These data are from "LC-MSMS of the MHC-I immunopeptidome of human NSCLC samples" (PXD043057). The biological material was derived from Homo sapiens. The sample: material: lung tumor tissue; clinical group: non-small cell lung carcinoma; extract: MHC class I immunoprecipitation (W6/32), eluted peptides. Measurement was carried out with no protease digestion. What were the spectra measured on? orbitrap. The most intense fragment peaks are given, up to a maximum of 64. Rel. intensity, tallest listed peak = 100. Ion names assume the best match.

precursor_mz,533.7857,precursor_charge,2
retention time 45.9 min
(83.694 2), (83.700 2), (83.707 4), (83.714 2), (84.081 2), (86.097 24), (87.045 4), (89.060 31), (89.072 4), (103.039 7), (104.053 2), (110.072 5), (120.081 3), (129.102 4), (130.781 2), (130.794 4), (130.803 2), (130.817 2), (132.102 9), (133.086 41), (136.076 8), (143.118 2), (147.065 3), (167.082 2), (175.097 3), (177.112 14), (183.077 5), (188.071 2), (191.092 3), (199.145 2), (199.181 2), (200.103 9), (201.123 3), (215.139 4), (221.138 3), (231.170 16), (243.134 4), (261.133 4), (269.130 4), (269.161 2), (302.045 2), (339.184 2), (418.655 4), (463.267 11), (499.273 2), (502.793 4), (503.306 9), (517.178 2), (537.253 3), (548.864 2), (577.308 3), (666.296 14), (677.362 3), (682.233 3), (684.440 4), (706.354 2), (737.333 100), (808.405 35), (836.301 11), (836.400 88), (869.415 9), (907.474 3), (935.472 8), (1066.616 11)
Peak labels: 132.102: y1, 231.170: y2, 537.253: b4, 269.130: b4^2, 666.296: b5, 737.333: b6, 836.400: b7, 935.472: b8, 808.405: a7, 907.474: a8, 199.145: internal-VV, 86.097: immonium L/I, 110.072: immonium H
Call: RHQDEAVVL
Posterior probability: 0.99
Elemental formula: C45H75N15O15; Monoisotopic mass: 1065.5567 Da; Precursor error: +0.1 ppm; Intensity explained: 53%; Cleavages seen: 5 of 8; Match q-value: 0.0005; Species: Homo sapiens; Measured neutral mass: 1065.557 Da